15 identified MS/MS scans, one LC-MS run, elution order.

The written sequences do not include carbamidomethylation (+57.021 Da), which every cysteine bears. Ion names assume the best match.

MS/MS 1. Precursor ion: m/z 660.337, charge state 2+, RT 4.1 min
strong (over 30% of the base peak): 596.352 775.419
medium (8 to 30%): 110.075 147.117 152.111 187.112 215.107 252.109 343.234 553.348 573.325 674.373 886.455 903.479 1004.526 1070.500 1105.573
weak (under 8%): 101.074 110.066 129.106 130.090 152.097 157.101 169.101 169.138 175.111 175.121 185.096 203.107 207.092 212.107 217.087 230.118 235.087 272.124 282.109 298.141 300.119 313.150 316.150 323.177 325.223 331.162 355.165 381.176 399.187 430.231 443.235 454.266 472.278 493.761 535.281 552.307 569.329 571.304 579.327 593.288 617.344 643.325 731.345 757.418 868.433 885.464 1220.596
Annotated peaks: 298.141 (b3-H2O) | 313.150 (int TTQ-H2O) | 316.150 (b3) | 325.223 (y2-H2O) | 331.162 (int TTQ) | 343.234 (y2) | 399.187 (b4-H2O) | 443.235 (y7-H2O^2+) | 454.266 (y3-H2O) | 472.278 (y3) | 493.761 (y8-H2O^2+) | 573.325 (y4) | 674.373 (y5) | 775.419 (y6) | 885.464 (y7-H2O) | 886.455 (y7-NH3) | 903.479 (y7) | 1004.526 (y8) | 1105.573 (y9) | 1220.596 (y10)
Interpretation: VDTTQTTTEK(+68.03)K
Confidence in the match: confident
Modifications: crotonylation on K10; Molecular formula: C55H94N14O23; Calculated monoisotopic mass: 1318.6616 Da; Source protein: PTS system mannose-specific EIID component (manZ, P69807)

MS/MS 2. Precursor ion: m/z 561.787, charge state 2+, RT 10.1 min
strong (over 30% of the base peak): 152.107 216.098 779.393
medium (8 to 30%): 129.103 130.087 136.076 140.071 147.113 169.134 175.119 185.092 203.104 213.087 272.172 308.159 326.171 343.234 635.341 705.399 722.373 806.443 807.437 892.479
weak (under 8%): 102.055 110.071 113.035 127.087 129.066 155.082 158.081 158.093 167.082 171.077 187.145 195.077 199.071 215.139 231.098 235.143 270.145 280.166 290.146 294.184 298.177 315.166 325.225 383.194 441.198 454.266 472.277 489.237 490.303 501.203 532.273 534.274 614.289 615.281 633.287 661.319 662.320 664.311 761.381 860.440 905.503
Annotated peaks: 102.055 (a1) | 129.103 (y1-H2O) | 130.087 (y1-NH3) | 136.076 (Imm-Y) | 147.113 (y1) | 203.104 (a2) | 213.087 (b2-H2O) | 231.098 (b2) | 325.225 (y2-H2O) | 326.171 (b3-H2O) | 343.234 (y2) | 383.194 (b4-H2O) | 454.266 (y3-H2O) | 472.277 (y3) | 489.237 (int YEK(+68.03)) | 633.287 (b6-H2O) | 635.341 (y4) | 722.373 (y5) | 761.381 (y6-H2O) | 779.393 (y6) | 892.479 (y7)
Interpretation: ETLGSYEK(+68.03)K
Confidence in the match: confident
Modifications: crotonylation on K8; Molecular formula: C50H79N11O18; Calculated monoisotopic mass: 1121.5605 Da; Source protein: Putative glycosyltransferase WbbK (wbbK, P37751)

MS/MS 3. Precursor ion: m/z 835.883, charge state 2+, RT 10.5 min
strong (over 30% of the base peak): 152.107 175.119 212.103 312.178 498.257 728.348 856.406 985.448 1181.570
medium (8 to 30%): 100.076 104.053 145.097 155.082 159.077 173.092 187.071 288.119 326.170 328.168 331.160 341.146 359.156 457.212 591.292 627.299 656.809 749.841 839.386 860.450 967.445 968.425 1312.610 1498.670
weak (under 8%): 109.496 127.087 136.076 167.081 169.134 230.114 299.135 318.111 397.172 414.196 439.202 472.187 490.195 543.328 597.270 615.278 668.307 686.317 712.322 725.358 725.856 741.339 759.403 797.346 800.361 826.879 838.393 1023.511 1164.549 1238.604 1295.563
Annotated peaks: 104.053 (Imm-M) | 145.097 (a2) | 155.082 (b2-H2O) | 159.077 (int TG) | 173.092 (b2) | 175.119 (y1) | 187.071 (int GE) | 212.103 (b3-H2O) | 230.114 (b3) | 288.119 (int TGE) | 312.178 (y2) | 318.111 (int GEM) | 326.170 (int K(+68.03)E) | 328.168 (int MK(+68.03)) | 331.160 (a4) | 341.146 (b4-H2O) | 359.156 (b4) | 439.202 (int EMK(+68.03)-H2O) | 457.212 (int EMK(+68.03)) | 472.187 (b5-H2O) | 490.195 (b5) | 498.257 (y3) | 591.292 (y8^2+) | 627.299 (y4) | 656.809 (y9^2+) | 668.307 (b6-H2O) | 686.317 (b6) | 712.322 (y10-H2O^2+) | 728.348 (y5) | 749.841 (y11^2+) | 797.346 (b7-H2O) | 800.361 (y12^2+) | 826.879 (prec-H2O^2+) | 838.393 (y6-H2O) | 839.386 (y6-NH3) | 856.406 (y6) | 967.445 (y7-H2O) | 968.425 (y7-NH3) | 985.448 (y7) | 1164.549 (y8-NH3) | 1181.570 (y8) | 1312.610 (y9) | 1498.670 (y11)
Interpretation: ATGEMK(+68.03)EQTEWHR
Confidence in the match: confident
Modifications: crotonylation on K6; Molecular formula: C71H107N21O24S; Calculated monoisotopic mass: 1669.7519 Da; Source protein: Single-stranded DNA-binding protein (ssb, P0AGE2)

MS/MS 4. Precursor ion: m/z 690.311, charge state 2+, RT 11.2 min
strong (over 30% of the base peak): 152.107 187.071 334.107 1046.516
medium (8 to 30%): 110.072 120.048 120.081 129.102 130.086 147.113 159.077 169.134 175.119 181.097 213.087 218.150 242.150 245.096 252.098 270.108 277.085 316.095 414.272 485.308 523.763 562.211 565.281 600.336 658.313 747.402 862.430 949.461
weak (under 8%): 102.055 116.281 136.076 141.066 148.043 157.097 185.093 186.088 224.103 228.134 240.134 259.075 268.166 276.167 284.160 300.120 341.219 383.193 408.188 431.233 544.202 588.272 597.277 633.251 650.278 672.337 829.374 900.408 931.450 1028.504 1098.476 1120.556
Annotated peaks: 102.055 (Imm-E) | 120.081 (Imm-F) | 129.102 (y1-H2O) | 130.086 (y1-NH3) | 147.113 (y1) | 157.097 (int PS-CO) | 159.077 (a2) | 185.093 (int PS) | 187.071 (b2) | 218.150 (y2) | 245.096 (int M(+15.99)P) | 259.075 (int EM(+15.99)-H2O) | 268.166 (int AK(+68.03)) | 270.108 (b3-CH4SO) | 277.085 (int EM(+15.99)) | 300.120 (int PSD) | 316.095 (b3-H2O) | 334.107 (b3) | 383.193 (int DAK(+68.03)) | 414.272 (y3) | 485.308 (y4) | 523.763 (y9^2+) | 562.211 (int PSDFD) | 565.281 (y10-CH4SO^2+) | 588.272 (y10-H2O^2+) | 597.277 (y10^2+) | 600.336 (y5) | 633.251 (int PSDFDA) | 658.313 (prec-CH4SO^2+) | 747.402 (y6) | 862.430 (y7) | 931.450 (y8-H2O) | 949.461 (y8) | 1028.504 (y9-H2O) | 1046.516 (y9) | 1098.476 (b10-CH4SO)
Interpretation: GEM(+15.99)PSDFDAK(+68.03)AK
Confidence in the match: confident
Modifications: oxidation on M3 and crotonylation on K10; Molecular formula: C59H90N14O22S; Calculated monoisotopic mass: 1378.6075 Da; Source protein: Transketolase 1 (tktA, P27302)

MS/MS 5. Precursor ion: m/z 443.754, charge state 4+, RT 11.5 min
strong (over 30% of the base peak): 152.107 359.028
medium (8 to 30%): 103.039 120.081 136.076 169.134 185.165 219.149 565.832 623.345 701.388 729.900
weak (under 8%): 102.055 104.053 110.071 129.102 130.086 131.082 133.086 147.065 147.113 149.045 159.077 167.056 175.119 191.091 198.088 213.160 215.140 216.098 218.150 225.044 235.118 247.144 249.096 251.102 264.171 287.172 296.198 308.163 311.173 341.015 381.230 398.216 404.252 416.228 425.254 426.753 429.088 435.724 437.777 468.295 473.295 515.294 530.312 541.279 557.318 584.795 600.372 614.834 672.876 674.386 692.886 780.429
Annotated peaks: 110.071 (Imm-H) | 175.119 (y1) | 185.165 (a2) | 198.088 (int TGG-H2O) | 213.160 (b2) | 216.098 (int TGG) | 296.198 (b3-H2O) | 381.230 (y5^2+) | 437.777 (y6^2+) | 468.295 (y3) | 473.295 (y7^2+) | 530.312 (y8^2+) | 557.318 (y9-NH3^2+) | 565.832 (y9^2+) | 614.834 (y10-NH3^2+) | 623.345 (y10^2+) | 672.876 (y11^2+) | 692.886 (y12-NH3^2+) | 701.388 (b14^2+) | 729.900 (y13^2+) | 780.429 (y14^2+)
Interpretation: VLTGGVDANALHRPK(+68.03)R
Confidence in the match: confident
Modifications: crotonylation on K15; Molecular formula: C77H130N26O22; Calculated monoisotopic mass: 1770.9853 Da; Source protein: Transcription termination factor Rho (rho, P0AG32)

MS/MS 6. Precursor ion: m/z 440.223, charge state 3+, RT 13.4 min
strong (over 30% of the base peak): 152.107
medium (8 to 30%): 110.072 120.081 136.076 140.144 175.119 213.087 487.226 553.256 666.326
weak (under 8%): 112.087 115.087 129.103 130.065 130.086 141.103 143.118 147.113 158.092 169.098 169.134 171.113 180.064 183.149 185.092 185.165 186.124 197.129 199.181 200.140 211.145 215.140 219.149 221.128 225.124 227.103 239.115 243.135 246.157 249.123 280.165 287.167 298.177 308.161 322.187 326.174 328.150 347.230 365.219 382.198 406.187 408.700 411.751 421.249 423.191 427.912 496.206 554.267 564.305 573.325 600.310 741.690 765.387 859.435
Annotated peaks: 120.081 (Imm-F) | 129.103 (y1-H2O) | 130.086 (y1-NH3) | 147.113 (y1) | 221.128 (a2) | 249.123 (b2) | 287.167 (y5^2+) | 347.230 (y3) | 573.325 (y5)
Interpretation: TFDDK(+68.03)APETVK
Confidence in the match: fairly confident
Modifications: crotonylation on K5; Molecular formula: C59H91N13O21; Calculated monoisotopic mass: 1317.6452 Da; Source protein: Peptidyl-prolyl cis-trans isomerase B (ppiB, P23869)

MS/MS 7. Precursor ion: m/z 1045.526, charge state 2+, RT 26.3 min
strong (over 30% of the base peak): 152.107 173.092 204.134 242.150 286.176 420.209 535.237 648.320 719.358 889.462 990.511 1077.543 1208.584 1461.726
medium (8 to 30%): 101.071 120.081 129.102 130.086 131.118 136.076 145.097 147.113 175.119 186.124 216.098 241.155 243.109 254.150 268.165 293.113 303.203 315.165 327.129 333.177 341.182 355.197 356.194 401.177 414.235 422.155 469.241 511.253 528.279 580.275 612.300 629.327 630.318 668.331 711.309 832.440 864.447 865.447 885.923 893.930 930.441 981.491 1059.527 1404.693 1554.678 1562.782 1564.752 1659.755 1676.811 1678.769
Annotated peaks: 101.071 (Imm-Q) | 129.102 (y1-H2O) | 130.086 (y1-NH3) | 145.097 (a2) | 147.113 (y1) | 173.092 (b2) | 186.124 (y2-H2O) | 204.134 (y2) | 216.098 (int NT) | 242.150 (int IQ) | 243.109 (int QN) | 254.150 (int GK(+68.03)) | 268.165 (b3-H2O) | 286.176 (b3) | 315.165 (y3-H2O) | 333.177 (y3) | 355.197 (int TGK(+68.03)) | 356.194 (int IQN) | 401.177 (int QNTG) | 414.235 (b4) | 420.209 (y4) | 469.241 (int NTGK(+68.03)) | 511.253 (b5-NH3) | 528.279 (b5) | 535.237 (y5) | 612.300 (b6-NH3) | 629.327 (b6) | 648.320 (y6) | 668.331 (b7-H2O) | 719.358 (y7) | 832.440 (y8) | 865.447 (b8-NH3) | 889.462 (y9) | 893.930 (y17-H2O^2+) | 990.511 (y10) | 1059.527 (y11-H2O) | 1077.543 (y11) | 1208.584 (y12) | 1404.693 (y13) | 1461.726 (y14) | 1562.782 (y15) | 1676.811 (y16)
Interpretation: TAIQNTGK(+68.03)MSTGLALDSEGK
Confidence in the match: confident
Modifications: crotonylation on K8; Molecular formula: C87H148N24O33S; Calculated monoisotopic mass: 2089.0361 Da; Source protein: Uncharacterized protein YncE (yncE, P76116)

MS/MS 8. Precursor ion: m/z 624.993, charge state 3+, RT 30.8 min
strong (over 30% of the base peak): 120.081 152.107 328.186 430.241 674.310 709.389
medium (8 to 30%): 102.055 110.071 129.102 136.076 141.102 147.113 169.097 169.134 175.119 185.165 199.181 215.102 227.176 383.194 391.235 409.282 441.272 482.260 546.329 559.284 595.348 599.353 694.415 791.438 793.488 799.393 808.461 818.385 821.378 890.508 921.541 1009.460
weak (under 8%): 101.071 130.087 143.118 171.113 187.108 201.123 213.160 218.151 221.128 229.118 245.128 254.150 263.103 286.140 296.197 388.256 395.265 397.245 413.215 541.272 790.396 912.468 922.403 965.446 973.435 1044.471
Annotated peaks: 102.055 (Imm-E) | 120.081 (Imm-F) | 175.119 (y1) | 185.165 (a2) | 213.160 (b2) | 245.128 (y2-NH3) | 286.140 (int GEV) | 328.186 (int EVV) | 383.194 (int K(+68.03)GE) | 397.245 (b7^2+) | 409.282 (b3) | 413.215 (y4-NH3) | 430.241 (y4) | 482.260 (int VK(+68.03)GE) | 541.272 (y5-H2O) | 559.284 (y5) | 595.348 (b5) | 674.310 (y6) | 694.415 (b6) | 793.488 (b7) | 821.378 (y7) | 1009.460 (y9)
Interpretation: LVK(+68.03)GEVVASTFDEPASR
Confidence in the match: confident
Modifications: crotonylation on K3; Molecular formula: C83H133N21O28; Calculated monoisotopic mass: 1871.9629 Da; Source protein: Transcription termination factor Rho (rho, P0AG32)

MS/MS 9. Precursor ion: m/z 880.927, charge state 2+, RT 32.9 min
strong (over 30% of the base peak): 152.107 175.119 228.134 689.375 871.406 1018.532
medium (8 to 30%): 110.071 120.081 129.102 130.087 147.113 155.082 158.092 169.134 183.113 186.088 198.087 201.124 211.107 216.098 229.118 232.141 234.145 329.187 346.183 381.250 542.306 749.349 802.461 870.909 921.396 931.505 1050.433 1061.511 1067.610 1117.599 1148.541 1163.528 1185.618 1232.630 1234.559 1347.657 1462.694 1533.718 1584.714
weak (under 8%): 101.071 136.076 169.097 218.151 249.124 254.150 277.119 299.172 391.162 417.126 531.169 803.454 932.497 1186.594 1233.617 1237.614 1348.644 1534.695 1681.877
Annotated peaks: 120.081 (Imm-F) | 158.092 (y1-NH3) | 175.119 (y1) | 211.107 (b2-NH3) | 228.134 (b2) | 232.141 (y2) | 299.172 (b3) | 346.183 (y3) | 417.126 (int ADDD) | 542.306 (y4) | 689.375 (y5) | 802.461 (y6) | 931.505 (y7) | 1018.532 (y8) | 1117.599 (y9) | 1232.630 (y10) | 1347.657 (y11) | 1462.694 (y12) | 1533.718 (y13)
Interpretation: LNADDDVSEIFK(+68.03)NGR
Confidence in the match: confident
Modifications: crotonylation on K12; Molecular formula: C75H117N21O28; Calculated monoisotopic mass: 1759.8377 Da; Source protein: Anaerobic ribonucleoside-triphosphate reductase (nrdD, P28903)

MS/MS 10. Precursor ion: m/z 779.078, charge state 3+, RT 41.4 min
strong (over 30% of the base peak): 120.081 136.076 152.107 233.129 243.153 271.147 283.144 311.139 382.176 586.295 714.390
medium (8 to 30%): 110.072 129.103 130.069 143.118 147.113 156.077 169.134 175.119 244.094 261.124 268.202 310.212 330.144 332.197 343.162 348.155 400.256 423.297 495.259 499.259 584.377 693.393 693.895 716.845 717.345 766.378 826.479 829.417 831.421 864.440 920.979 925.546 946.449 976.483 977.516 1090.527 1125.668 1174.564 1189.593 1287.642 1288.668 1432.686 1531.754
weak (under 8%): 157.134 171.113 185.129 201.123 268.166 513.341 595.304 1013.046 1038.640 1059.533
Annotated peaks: 120.081 (Imm-F) | 136.076 (Imm-Y) | 157.134 (int AL-CO) | 175.119 (y1) | 185.129 (int AL) | 244.094 (int NE) | 283.144 (a2) | 310.212 (int LK(+68.03)) | 311.139 (b2) | 332.197 (int FAL) | 343.162 (int VNE) | 382.176 (b3) | 423.297 (int LLK(+68.03)) | 495.259 (b4) | 586.295 (y5) | 595.304 (y10^2+) | 714.390 (y6) | 716.845 (y12^2+) | 717.345 (y12^2+ 13C) | 766.378 (y13^2+) | 829.417 (y7) | 864.440 (y14^2+) | 920.979 (y15^2+) | 976.483 (y8) | 977.516 (y16^2+) | 1013.046 (y17^2+) | 1090.527 (y9) | 1189.593 (y10) | 1432.686 (y12) | 1531.754 (y13)
Interpretation: YFALLK(+68.03)VNEVNFDKPENAR
Confidence in the match: confident
Modifications: crotonylation on K6; Molecular formula: C108H163N27O31; Calculated monoisotopic mass: 2334.2008 Da; Source protein: Transcription termination factor Rho (rho, P0AG32)

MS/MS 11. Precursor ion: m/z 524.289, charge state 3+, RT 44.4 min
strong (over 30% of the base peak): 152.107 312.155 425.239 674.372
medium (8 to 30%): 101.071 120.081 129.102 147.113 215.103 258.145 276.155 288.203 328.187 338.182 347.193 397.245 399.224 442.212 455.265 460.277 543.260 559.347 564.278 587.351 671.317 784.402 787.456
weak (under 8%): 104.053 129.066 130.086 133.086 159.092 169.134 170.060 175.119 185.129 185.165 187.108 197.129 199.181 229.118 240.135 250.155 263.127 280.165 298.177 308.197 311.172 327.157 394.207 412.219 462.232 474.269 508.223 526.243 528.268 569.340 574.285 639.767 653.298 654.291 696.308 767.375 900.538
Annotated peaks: 101.071 (Imm-Q) | 104.053 (Imm-M) | 129.102 (y1-H2O) | 130.086 (y1-NH3) | 147.113 (y1) | 258.145 (y2-H2O) | 263.127 (b4-H2O^2+) | 276.155 (y2) | 327.157 (b5-H2O^2+) | 328.187 (int IDV) | 347.193 (y3) | 394.207 (int NK(+68.03)T-H2O) | 399.224 (int DVIA) | 412.219 (int NK(+68.03)T) | 442.212 (b3) | 460.277 (y4) | 543.260 (b4) | 559.347 (y5) | 654.291 (b5-NH3) | 671.317 (b5) | 674.372 (y6) | 767.375 (b6-NH3) | 784.402 (b6) | 787.456 (y7) | 900.538 (y8)
Interpretation: MNK(+68.03)TQLIDVIAEK
Confidence in the match: confident
Modifications: crotonylation on K3; Molecular formula: C69H119N17O22S; Calculated monoisotopic mass: 1569.8436 Da; Source protein: DNA-binding protein HU-alpha (hupA, P0ACF2)

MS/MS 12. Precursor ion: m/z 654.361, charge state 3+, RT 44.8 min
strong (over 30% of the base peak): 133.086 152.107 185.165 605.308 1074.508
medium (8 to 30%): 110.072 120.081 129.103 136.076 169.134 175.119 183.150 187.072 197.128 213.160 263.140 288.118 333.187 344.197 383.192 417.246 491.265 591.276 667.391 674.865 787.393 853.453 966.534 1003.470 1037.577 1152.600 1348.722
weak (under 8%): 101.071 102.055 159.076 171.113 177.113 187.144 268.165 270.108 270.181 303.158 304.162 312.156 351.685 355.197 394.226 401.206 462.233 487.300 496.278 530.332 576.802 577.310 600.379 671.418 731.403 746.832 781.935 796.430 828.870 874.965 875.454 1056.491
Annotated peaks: 102.055 (Imm-E) | 110.072 (Imm-H) | 175.119 (y1) | 185.165 (a2) | 213.160 (b2) | 270.108 (int GET-H2O) | 270.181 (b3) | 288.118 (int GET) | 304.162 (y2) | 383.192 (int K(+68.03)DA) | 401.206 (int LGET) | 417.246 (y3) | 496.278 (int IK(+68.03)DA) | 530.332 (y4) | 576.802 (y10^2+) | 667.391 (y5) | 674.865 (y11^2+) | 731.403 (y12^2+) | 781.935 (y13^2+) | 796.430 (y6) | 853.453 (y7) | 874.965 (y15^2+) | 966.534 (y8) | 1037.577 (y9) | 1152.600 (y10) | 1348.722 (y11)
Interpretation: VLGETIK(+68.03)DALGEHILER
Confidence in the match: confident
Modifications: crotonylation on K7; Molecular formula: C87H145N23O28; Calculated monoisotopic mass: 1960.0629 Da; Source protein: Phosphoenolpyruvate carboxylase (ppc, Q8X743)

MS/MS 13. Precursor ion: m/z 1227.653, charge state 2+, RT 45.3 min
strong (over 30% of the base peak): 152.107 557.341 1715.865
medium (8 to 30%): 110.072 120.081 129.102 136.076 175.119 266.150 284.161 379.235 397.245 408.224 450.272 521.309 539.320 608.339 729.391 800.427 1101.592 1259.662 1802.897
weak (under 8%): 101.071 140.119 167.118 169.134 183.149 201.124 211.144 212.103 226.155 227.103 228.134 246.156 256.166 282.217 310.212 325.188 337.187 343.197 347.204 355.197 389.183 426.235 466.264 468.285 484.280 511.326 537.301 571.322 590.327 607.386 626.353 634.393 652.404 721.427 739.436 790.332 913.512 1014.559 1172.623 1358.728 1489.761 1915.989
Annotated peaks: 175.119 (y1) | 183.149 (int PI-CO) | 201.124 (int LS) | 211.144 (int PI) | 227.103 (int PE) | 246.156 (y2) | 256.166 (b3) | 266.150 (int SK(+68.03)-H2O) | 282.217 (int K(+68.03)L-CO) | 284.161 (int SK(+68.03)) | 310.212 (int K(+68.03)L) | 325.188 (b4-H2O) | 343.197 (b4) | 347.204 (y3) | 379.235 (int LSK(+68.03)-H2O) | 389.183 (int MVSA) | 397.245 (int LSK(+68.03)) | 468.285 (int ALSK(+68.03)) | 484.280 (int SK(+68.03)LS) | 511.326 (a5) | 521.309 (b5-H2O) | 539.320 (b5) | 557.341 (y5) | 634.393 (b6-H2O) | 652.404 (b6) | 721.427 (b7-H2O) | 729.391 (y7) | 739.436 (b7) | 800.427 (y8) | 913.512 (y9) | 1014.559 (y10) | 1101.592 (y11) | 1172.623 (y12) | 1259.662 (y13) | 1358.728 (y14) | 1489.761 (y15) | 1715.865 (y17) | 1802.897 (y18) | 1915.989 (y19)
Interpretation: AALSK(+68.03)LSPEMVSASTLAGDPITAR
Confidence in the match: confident
Modifications: crotonylation on K5; Molecular formula: C106H180N28O36S; Calculated monoisotopic mass: 2453.2836 Da; Source protein: Phosphoglucomutase (pgm, P36938)

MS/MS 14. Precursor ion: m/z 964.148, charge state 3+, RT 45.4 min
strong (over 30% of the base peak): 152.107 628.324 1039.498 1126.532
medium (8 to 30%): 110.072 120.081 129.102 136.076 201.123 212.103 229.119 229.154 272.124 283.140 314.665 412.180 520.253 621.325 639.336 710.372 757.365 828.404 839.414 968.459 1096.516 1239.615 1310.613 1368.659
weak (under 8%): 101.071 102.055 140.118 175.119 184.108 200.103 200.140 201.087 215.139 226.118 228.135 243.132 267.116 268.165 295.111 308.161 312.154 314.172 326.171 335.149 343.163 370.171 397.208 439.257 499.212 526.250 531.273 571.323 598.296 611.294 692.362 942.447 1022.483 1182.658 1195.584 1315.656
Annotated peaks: 102.055 (a1) | 175.119 (y1) | 184.108 (int PN-CO) | 201.087 (b2) | 201.123 (int IS) | 212.103 (int PN) | 215.139 (int LE-CO) | 228.135 (int AGV) | 229.119 (int DL) | 243.132 (int LE) | 268.165 (int K(+68.03)A) | 272.124 (int GVD) | 283.140 (int PNA) | 308.161 (int EK(+68.03)-H2O) | 314.172 (b3) | 314.665 (y5^2+) | 326.171 (int EK(+68.03)) | 335.149 (y2) | 343.163 (int AGVD) | 370.171 (int SPNA) | 397.208 (int EK(+68.03)A) | 412.180 (int PNAE) | 439.257 (int LEK(+68.03)) | 520.253 (b9^2+) | 526.250 (int EK(+68.03)AE) | 531.273 (y4) | 598.296 (b11^2+) | 611.294 (y5-NH3) | 621.325 (b5-H2O) | 628.324 (y5) | 639.336 (b5) | 692.362 (b6-H2O) | 710.372 (b6) | 757.365 (y6) | 828.404 (y7) | 839.414 (b7) | 942.447 (y8) | 968.459 (b8) | 1039.498 (b9) | 1096.516 (b10) | 1126.532 (y10) | 1195.584 (b11) | 1239.615 (y11) | 1310.613 (b12) | 1368.659 (y12)
Interpretation: EALEK(+68.03)AEEAGVDLVEISPNAEPPVCR
Confidence in the match: confident
Modifications: crotonylation on K5; Molecular formula: C124H200N32O45S; Calculated monoisotopic mass: 2889.4066 Da; Source protein: Translation initiation factor IF-3 (infC, P0A709)

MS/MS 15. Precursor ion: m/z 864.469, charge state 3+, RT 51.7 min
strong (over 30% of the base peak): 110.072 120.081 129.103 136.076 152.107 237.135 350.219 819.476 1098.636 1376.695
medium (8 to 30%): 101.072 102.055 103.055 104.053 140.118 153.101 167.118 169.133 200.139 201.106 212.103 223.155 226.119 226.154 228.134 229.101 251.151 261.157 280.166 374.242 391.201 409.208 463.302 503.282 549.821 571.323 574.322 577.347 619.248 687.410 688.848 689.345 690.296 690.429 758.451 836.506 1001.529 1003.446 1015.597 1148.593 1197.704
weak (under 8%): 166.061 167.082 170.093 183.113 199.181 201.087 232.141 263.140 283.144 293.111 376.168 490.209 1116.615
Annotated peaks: 102.055 (Imm-E) | 104.053 (Imm-M) | 110.072 (Imm-H) | 120.081 (Imm-F) | 129.103 (y1-H2O) | 200.139 (int IN-CO) | 201.087 (int EA) | 201.106 (int PM-CO) | 223.155 (int HI-CO) | 228.134 (int IN) | 229.101 (int PM) | 237.135 (b2) | 251.151 (int HI) | 261.157 (y2) | 350.219 (b3) | 374.242 (y3) | 376.168 (int PMF) | 463.302 (b4) | 503.282 (y4) | 549.821 (b9-H2O^2+) | 574.322 (y5) | 577.347 (b5) | 687.410 (y6) | 688.848 (y12^2+) | 689.345 (y12^2+ 13C) | 690.296 (int PMFNEA) | 690.429 (b6) | 758.451 (y7) | 819.476 (b7) | 1001.529 (y9) | 1015.597 (b8) | 1098.636 (b9-H2O) | 1148.593 (y10) | 1197.704 (b10-H2O) | 1376.695 (y12)
Interpretation: VHIINLEK(+68.03)TVPMFNEALAELNK
Confidence in the match: confident
Modifications: crotonylation on K8; Molecular formula: C118H191N29O34S; Calculated monoisotopic mass: 2590.3829 Da; Source protein: Small ribosomal subunit protein uS2 (rpsB, P0A7V2)

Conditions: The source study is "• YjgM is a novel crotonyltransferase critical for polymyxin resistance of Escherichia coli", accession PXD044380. Organism(s): Escherichia coli. Sample details: material: whole-cell protein; genotype: wild type; extract: crotonyl-lysine peptide enrichment. Proteolysis was carried out with trypsin. For these measurements the instrument was Q Exactive and fragmentation was done by HCD.